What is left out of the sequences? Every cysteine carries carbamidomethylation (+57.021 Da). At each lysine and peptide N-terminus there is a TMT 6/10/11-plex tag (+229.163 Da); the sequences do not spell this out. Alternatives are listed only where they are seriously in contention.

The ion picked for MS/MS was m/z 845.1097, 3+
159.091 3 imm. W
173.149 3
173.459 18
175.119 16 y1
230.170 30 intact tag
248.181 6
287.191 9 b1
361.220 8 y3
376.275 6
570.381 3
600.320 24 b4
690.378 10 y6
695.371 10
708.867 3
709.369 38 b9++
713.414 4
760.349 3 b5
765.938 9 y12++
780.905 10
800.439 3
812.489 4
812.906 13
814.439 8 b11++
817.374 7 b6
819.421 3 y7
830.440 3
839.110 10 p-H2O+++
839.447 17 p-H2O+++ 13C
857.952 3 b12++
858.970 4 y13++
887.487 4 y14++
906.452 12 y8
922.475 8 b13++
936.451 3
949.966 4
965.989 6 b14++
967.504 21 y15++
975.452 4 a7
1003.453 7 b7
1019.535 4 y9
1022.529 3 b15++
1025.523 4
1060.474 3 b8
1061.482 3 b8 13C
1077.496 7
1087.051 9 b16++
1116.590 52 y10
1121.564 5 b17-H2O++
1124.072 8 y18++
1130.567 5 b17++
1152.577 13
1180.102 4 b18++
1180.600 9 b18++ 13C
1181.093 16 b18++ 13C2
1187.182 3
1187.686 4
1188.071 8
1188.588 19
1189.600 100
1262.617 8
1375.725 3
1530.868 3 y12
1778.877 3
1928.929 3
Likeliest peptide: GPTDCGWGKPISESLESVR (99%)
PTMs: only the fixed ones
Theoretical neutral mass: 2532.3048 Da
Bonds covered: 16 of 18
Precursor neutral mass: 2532.307 Da
Order not shown by the fragments: P2-D4

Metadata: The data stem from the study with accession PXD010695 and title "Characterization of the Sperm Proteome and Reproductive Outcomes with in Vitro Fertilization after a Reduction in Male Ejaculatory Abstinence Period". Sample organism: Homo sapiens. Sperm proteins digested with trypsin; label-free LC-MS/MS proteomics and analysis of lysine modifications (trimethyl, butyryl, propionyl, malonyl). The sample: material: sperm from semen; clinical group: normal. Protease for the digest: trypsin. Recorded with HCD fragmentation (instrument: Orbitrap Fusion).